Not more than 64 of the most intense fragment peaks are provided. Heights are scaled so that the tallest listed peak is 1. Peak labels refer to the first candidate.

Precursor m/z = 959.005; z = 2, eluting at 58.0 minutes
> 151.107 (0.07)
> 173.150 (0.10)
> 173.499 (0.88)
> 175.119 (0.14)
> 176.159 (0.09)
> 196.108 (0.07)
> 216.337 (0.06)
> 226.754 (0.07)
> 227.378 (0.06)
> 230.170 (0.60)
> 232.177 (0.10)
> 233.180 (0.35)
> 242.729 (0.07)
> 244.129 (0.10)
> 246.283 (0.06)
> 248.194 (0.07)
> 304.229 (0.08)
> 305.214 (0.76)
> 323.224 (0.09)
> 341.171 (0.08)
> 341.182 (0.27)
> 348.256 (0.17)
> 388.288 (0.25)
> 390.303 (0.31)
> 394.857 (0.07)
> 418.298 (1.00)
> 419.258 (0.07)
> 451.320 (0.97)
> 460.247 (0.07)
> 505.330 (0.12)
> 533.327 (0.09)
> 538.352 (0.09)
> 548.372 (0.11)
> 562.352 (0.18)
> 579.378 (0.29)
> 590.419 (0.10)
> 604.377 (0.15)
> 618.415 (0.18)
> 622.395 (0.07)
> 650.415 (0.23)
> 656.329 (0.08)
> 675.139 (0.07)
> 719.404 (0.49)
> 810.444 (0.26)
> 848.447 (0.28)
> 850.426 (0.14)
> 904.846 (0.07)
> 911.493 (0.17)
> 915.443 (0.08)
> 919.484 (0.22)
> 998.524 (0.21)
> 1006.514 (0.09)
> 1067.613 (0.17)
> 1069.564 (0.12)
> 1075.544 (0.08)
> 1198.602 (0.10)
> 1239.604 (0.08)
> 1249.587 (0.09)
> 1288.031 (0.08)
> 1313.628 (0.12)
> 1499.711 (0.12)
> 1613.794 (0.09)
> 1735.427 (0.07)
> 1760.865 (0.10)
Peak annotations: [(451.320, "y1"), (579.378, "y2"), (650.415, "y3"), (810.444, "y4"), (911.493, "y5"), (998.524, "y6"), (1069.564, "y7"), (1198.602, "y8"), (1313.628, "y9"), (1499.711, "y10"), (418.298, "b1"), (604.377, "b2"), (719.404, "b3"), (848.447, "b4"), (919.484, "b5"), (1006.514, "b6"), (562.352, "y2-NH3"), (1249.587, "b8-H2O"), (390.303, "a1"), (305.214, "tag ion")]
Best match: [TMTpro]-LWDEASTC[Carbamidomethyl]AQK[TMTpro] (confidence 99%)
Explained intensity: 51%
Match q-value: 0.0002
Measured neutral mass: 1915.995 Da

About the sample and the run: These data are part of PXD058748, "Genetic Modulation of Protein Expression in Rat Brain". The sample was prepared from Rattus norvegicus. The sample: material: whole brain. The digest was prepared with trypsin. Instrument used: Orbitrap Fusion. Fragmentation used: HCD.